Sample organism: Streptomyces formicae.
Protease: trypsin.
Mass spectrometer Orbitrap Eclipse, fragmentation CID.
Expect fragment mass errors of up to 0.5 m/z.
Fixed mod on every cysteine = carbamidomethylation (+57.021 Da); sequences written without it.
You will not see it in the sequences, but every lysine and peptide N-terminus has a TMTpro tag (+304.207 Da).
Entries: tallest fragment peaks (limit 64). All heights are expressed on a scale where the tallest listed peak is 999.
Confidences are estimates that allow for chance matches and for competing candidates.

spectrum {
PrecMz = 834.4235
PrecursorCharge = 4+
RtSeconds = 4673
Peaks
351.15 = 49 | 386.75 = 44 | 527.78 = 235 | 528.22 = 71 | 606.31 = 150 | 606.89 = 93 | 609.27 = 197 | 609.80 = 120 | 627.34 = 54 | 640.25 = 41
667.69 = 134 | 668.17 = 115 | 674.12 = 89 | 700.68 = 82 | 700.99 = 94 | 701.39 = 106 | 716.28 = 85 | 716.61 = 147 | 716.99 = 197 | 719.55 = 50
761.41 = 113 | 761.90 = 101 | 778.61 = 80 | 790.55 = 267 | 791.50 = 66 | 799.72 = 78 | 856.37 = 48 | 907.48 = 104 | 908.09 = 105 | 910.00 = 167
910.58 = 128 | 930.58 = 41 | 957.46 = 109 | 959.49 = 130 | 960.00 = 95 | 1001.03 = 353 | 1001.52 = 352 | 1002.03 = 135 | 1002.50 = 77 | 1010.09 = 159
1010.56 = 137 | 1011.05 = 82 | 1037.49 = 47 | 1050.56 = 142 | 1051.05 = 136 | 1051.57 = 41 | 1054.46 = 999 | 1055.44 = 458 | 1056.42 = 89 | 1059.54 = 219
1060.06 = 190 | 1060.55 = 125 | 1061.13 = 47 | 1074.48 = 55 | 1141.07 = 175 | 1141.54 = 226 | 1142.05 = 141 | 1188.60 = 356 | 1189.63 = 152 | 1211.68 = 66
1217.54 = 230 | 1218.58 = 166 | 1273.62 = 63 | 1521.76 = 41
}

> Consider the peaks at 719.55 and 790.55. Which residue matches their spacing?
The difference is 71.00, which corresponds to alanine (A), residue mass 71.04.

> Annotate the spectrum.
527.78 y8²⁺, 609.27 y4-H2O or y9²⁺, 627.34 y4, 701.39 b4-H2O, 716.61 y18³⁺, 719.55 b4, 761.41 b12²⁺, 778.61 y20³⁺, 790.55 b5, 791.50 b5 13C, 856.37 y6, 907.48 y15²⁺, 910.00 b15²⁺, 957.46 y7, 959.49 b16²⁺, 1001.03 b17-H2O²⁺, 1010.09 b17²⁺, 1037.49 y8-NH3, 1050.56 b18-H2O²⁺, 1054.46 y8, 1055.44 y8 13C, 1059.54 b18²⁺, 1074.48 y18²⁺, 1141.54 b19²⁺, 1188.60 b9, 1217.54 y9, 1218.58 y9 13C, 1521.76 b12

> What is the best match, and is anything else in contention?
VEVSAPDADPHVPSLVTVYPTNDWHER
Confidence: 99%

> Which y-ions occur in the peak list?
y4, y6, y7, y8, y9, y15, y18 and y20.